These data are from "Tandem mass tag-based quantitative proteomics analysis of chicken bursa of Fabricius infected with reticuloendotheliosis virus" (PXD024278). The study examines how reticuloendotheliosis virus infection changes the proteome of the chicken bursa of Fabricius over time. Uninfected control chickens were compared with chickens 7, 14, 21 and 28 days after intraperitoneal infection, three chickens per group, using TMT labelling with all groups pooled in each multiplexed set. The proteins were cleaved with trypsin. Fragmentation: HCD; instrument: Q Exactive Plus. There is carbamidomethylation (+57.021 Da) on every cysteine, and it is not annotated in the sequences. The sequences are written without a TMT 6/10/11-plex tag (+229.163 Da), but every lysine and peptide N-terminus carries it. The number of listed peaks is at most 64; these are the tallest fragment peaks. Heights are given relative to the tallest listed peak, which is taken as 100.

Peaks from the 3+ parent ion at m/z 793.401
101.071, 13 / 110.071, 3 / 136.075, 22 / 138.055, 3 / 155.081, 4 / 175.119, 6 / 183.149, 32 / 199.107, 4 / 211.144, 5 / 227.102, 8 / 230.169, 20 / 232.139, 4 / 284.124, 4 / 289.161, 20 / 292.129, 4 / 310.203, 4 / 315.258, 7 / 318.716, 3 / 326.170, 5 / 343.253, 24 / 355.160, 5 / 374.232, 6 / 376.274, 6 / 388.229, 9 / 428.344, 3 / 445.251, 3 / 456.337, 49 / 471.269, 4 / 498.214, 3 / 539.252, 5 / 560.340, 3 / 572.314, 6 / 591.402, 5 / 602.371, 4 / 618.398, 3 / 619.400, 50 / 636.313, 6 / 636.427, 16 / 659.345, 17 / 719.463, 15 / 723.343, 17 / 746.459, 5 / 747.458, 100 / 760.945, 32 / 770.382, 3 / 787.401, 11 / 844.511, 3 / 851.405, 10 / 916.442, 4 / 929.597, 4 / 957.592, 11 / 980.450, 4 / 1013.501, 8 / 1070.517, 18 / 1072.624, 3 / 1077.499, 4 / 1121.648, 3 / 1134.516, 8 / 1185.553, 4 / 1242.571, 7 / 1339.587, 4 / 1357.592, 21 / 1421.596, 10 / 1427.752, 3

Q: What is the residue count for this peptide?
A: Length: 20 residues.

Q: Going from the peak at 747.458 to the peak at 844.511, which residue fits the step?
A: The residue mass of proline (P) is 97.053, which matches the gap of 97.053.

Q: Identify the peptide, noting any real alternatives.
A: IIYQPIN[+0.9840]GDGPEQSTM[+15.9949]VGGR (0.98)

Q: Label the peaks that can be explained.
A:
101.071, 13 immonium Q / 110.071, 3 ? / 136.075, 22 immonium Y / 138.055, 3 ? / 155.081, 4 int. GP / 175.119, 6 y1 / 183.149, 32 int. PI-CO / 199.107, 4 int. PE-CO / 211.144, 5 int. PI / 227.102, 8 int. PE / 230.169, 20 intact tag / 232.139, 4 y2 / 284.124, 4 int. GPE / 289.161, 20 y3 / 292.129, 4 int. YQ / 310.203, 4 ? / 315.258, 7 a1 / 318.716, 3 ? / 326.170, 5 int. PIN[+0.9840] / 343.253, 24 b1 / 355.160, 5 int. PEQ / 374.232, 6 ? / 376.274, 6 ? / 388.229, 9 y4 / 428.344, 3 a2 / 445.251, 3 ? / 456.337, 49 b2 / 471.269, 4 y5-CH4SO / 498.214, 3 ? / 539.252, 5 y10++ / 560.340, 3 ? / 572.314, 6 y6-CH4SO / 591.402, 5 a3 / 602.371, 4 ? / 618.398, 3 ? / 619.400, 50 b3 / 636.313, 6 y6 / 636.427, 16 ? / 659.345, 17 y7-CH4SO / 719.463, 15 a4 / 723.343, 17 y7 / 746.459, 5 ? / 747.458, 100 b4 / 760.945, 32 ? / 770.382, 3 ? / 787.401, 11 precursor-H2O+++ / 844.511, 3 b5 / 851.405, 10 y8 / 916.442, 4 y9-CH4SO / 929.597, 4 a6 / 957.592, 11 b6 / 980.450, 4 y9 / 1013.501, 8 y10-CH4SO / 1070.517, 18 y11-CH4SO / 1072.624, 3 b7 / 1077.499, 4 y10 / 1121.648, 3 ? / 1134.516, 8 y11 / 1185.553, 4 y12-CH4SO / 1242.571, 7 y13-CH4SO / 1339.587, 4 ? / 1357.592, 21 y14-CH4SO / 1421.596, 10 y14 / 1427.752, 3 ?

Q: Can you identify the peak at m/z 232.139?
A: The identity of the m/z 232.139 peak is y2: the last 2 residues (GR), charge 1+.

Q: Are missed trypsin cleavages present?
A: No site was missed.